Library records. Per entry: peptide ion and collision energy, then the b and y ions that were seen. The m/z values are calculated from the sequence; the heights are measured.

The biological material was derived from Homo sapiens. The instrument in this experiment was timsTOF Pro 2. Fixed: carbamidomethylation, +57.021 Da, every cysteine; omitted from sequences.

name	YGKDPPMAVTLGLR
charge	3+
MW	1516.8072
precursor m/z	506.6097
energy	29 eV
mass       height %   assignment
--------------------------------
345.224    60         y3
395.184    96         b7++
458.309    55         y4
464.214    9          b4
559.356    100        y5
658.320    22         b6
658.425    52         y6
672.355    34         b13++
729.462    55         y7
789.360    65         b7
860.397    47         b8
//

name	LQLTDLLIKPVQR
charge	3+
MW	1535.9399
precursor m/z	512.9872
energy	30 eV
mass       height %   assignment
--------------------------------
242.150    39         b2
303.178    32         y2
314.200    13         y5++
402.246    36         y3
427.285    33         y7++
456.282    37         b4
483.827    39         y8++
499.299    100        y4
541.340    28         y9++
568.358    18         b10++
571.309    22         b5
591.864    44         y10++
627.394    56         y5
648.406    51         y11++
684.393    26         b6
712.435    42         y12++
740.478    66         y6
797.477    14         b7
853.562    44         y7
966.646    16         y8
1081.673   9          y9
1182.720   19         y10
//

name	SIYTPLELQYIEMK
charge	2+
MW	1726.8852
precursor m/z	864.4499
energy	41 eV
mass       height %   assignment
--------------------------------
364.187    100        b3
407.196    73         y3
465.234    91         b4
520.280    59         y4
675.371    84         b6
683.343    72         y5
804.414    97         b7
924.486    85         y7
1053.529   67         y8
1166.613   85         y9
1263.665   85         y10
1364.713   66         y11
1450.746   17         b12
1527.776   44         y12
//

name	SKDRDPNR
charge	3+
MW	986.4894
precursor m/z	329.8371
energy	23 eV
mass       height %   assignment
--------------------------------
329.175    54         y5++
386.215    85         y3
386.688    55         y6++
407.196    52         b7++
487.262    30         b4
501.242    100        y4
602.289    38         b5
657.343    31         y5
772.370    44         y6
//

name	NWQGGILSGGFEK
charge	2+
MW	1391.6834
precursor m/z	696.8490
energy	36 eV
mass       height %   assignment
--------------------------------
301.130    98         b2
429.188    71         b3
486.210    100        b4
537.267    70         y5
624.299    81         y6
656.315    67         b6
737.383    44         y7
850.467    31         y8
907.488    17         y9
964.510    78         y10
1092.568   52         y11
1278.648   57         y12
//

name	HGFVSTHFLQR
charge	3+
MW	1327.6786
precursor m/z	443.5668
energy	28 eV
mass       height %   assignment
--------------------------------
303.178    27         y2
315.156    35         b6++
342.156    31         b3
350.698    30         y5++
383.685    39         b7++
401.222    24         y6++
416.262    80         y3
441.224    18         b4
494.272    22         y8++
528.257    26         b5
563.330    100        y4
596.317    20         y10++
629.304    20         b6
700.389    26         y5
766.363    20         b7
801.437    22         y6
888.469    25         y7
987.537    28         y8
//

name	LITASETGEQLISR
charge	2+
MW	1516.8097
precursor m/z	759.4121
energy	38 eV
mass       height %   assignment
--------------------------------
227.175    57         b2
262.151    73         y2
328.223    32         b3
399.260    41         b4
486.292    61         b5
488.319    71         y4
615.335    25         b6
616.378    58         y5
745.420    76         y6
773.404    39         b8
802.442    40         y7
902.447    51         b9
903.489    70         y8
1032.532   100        y9
1119.564   36         y10
1143.589   15         b11
1190.601   16         y11
1291.649   30         y12
//

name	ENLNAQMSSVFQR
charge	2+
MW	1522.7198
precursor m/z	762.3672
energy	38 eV
mass       height %   assignment
--------------------------------
244.093    61         b2
303.178    59         y2
450.246    58         y3
542.257    100        b5
636.346    72         y5
723.378    73         y6
801.356    57         b7
854.419    52         y7
982.477    64         y8
1053.515   54         y9
//

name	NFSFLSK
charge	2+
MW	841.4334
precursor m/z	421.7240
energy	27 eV
mass       height %   assignment
--------------------------------
234.145    69         y2
262.119    40         b2
347.229    43         y3
349.151    44         b3
494.297    64         y4
581.329    100        y5
728.398    67         y6
//

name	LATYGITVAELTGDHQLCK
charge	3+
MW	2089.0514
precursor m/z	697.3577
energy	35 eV
mass       height %   assignment
--------------------------------
286.176    37         b3
307.143    22         y2
449.239    52         b4
479.724    45         y8++
536.266    41         y9++
548.286    34         y4
619.345    25         b6
636.306    46         y11++
685.345    32         y5
685.840    77         y12++
736.364    67         y13++
792.906    36         y14++
800.372    34         y6
821.417    42         y15++
857.393    30         y7
902.949    44         y16++
953.472    100        y17++
958.441    44         y8
988.991    35         y18++
1071.525   29         y9
1200.568   11         y10
//

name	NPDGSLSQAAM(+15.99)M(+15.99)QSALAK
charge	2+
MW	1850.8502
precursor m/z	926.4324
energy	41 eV
mass       height %   assignment
--------------------------------
471.183    54         b5
489.303    64         y5
584.267    35         b6
617.362    82         y6
671.299    100        b7
764.397    55         y7
799.358    39         b8
870.395    41         b9
911.432    58         y8
982.470    69         y9
1053.507   61         y10
1181.565   67         y11
1634.715   58         b16
//